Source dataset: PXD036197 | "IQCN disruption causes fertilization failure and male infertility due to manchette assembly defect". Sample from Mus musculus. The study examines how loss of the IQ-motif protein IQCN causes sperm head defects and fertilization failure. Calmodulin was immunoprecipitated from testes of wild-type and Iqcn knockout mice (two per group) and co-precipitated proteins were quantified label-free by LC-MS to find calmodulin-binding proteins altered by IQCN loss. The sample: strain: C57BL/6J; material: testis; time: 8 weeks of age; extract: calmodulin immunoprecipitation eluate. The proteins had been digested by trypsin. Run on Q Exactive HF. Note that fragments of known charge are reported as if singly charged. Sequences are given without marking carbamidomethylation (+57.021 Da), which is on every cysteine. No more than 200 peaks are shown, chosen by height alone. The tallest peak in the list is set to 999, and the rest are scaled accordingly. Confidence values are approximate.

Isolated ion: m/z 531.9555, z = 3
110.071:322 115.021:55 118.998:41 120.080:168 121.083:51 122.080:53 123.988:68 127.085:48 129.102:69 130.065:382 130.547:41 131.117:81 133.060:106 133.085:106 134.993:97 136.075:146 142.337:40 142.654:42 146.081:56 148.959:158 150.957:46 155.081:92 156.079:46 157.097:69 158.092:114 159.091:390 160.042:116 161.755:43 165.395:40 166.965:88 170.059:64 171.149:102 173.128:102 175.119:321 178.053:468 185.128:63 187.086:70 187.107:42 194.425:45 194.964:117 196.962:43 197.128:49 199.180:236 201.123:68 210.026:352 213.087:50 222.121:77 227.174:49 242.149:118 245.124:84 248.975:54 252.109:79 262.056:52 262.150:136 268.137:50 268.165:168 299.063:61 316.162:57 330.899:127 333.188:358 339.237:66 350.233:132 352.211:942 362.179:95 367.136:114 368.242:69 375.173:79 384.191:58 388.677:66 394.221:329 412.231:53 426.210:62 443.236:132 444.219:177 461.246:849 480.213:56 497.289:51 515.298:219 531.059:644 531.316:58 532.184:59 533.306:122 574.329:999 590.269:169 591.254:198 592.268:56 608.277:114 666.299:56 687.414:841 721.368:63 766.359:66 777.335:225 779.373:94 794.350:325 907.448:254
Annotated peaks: y1 at 175.119, y2 at 262.150, y3 at 333.188, y4 at 461.246, y5 at 574.329, y6 at 687.414, b2 at 242.149, b5 at 608.277, b6 at 794.350, b7 at 907.448, y1-NH3 at 158.092, y2-NH3 at 245.124, y3-NH3 at 316.162, y4-H2O at 443.236, y4-NH3 at 444.219, y4-H2O++ at 222.121, b3-NH3 at 362.179, b5-H2O at 590.269, b5-NH3 at 591.254, b6-NH3 at 777.335, b6-H2O++ at 388.677, a6 at 766.359, int(LL-CO) at 199.180, int(LL) at 227.174, int(HN) at 252.109, int(HND) at 367.136, immonium H at 110.071, immonium W at 159.091
Sequence: QIHNDWLLLQASR
Confidence: 0.99
PTMs: none
Monoisotopic mass: 1592.8423 Da
Share of listed intensity explained: 47%
Cleavage: one end was not made by the enzyme